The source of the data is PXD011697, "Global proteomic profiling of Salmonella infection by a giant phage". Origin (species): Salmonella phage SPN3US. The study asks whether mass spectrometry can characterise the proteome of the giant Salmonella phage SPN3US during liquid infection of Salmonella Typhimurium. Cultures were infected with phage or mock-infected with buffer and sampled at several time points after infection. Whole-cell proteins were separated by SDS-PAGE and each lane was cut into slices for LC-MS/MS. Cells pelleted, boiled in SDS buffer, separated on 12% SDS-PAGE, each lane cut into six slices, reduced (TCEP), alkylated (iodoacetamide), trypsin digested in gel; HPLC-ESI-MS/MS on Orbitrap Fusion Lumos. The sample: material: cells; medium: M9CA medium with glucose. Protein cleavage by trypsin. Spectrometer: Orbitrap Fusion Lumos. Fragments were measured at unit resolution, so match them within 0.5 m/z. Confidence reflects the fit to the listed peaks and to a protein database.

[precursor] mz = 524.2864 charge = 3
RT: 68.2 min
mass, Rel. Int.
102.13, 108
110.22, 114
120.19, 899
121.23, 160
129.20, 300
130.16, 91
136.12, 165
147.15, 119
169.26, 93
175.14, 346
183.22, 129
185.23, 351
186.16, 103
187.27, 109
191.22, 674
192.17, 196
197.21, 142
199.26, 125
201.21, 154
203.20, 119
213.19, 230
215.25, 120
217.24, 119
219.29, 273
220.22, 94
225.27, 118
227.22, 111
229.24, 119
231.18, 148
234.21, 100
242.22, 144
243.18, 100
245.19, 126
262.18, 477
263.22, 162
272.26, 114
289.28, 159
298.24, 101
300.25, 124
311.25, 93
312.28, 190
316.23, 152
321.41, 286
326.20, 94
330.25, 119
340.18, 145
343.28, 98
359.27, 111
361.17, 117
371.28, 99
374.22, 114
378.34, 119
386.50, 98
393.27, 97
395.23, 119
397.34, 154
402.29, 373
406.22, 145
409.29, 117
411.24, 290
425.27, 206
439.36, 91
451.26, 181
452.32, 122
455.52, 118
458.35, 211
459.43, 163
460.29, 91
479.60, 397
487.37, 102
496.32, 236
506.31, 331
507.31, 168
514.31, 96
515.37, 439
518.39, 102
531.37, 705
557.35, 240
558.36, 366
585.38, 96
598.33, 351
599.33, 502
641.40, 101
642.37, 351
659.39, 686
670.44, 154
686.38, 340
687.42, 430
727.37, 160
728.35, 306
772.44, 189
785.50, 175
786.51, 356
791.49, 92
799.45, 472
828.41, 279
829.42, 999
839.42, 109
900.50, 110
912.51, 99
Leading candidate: LKELDAELQELNR
Certainty: secure
Chemical formula: C67H115N19O24; Calculated mass: 1569.8362 Da; Precursor mass error: +0.7 ppm; Bond coverage: 10 of 12; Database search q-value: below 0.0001; From protein: Putative SMC domain-containing protein (SPN3US_0186, G5DES9); Residues: 202-214; Residues the ladder does not order: L1-K2, L4-D5
Assigned peaks: 175.14: y1, 289.28: y2, 402.29: y3, 531.37: y4, 659.39: y5, 772.44: y6, 451.26: y7(2+), 242.22: b2, 371.28: b3, 599.33: b5, 300.25: b5(2+), 670.44: b6, 799.45: b7, 912.51: b8, 585.38: b10(2+), 514.31: y4-17, 641.40: y5-18, 343.28: a3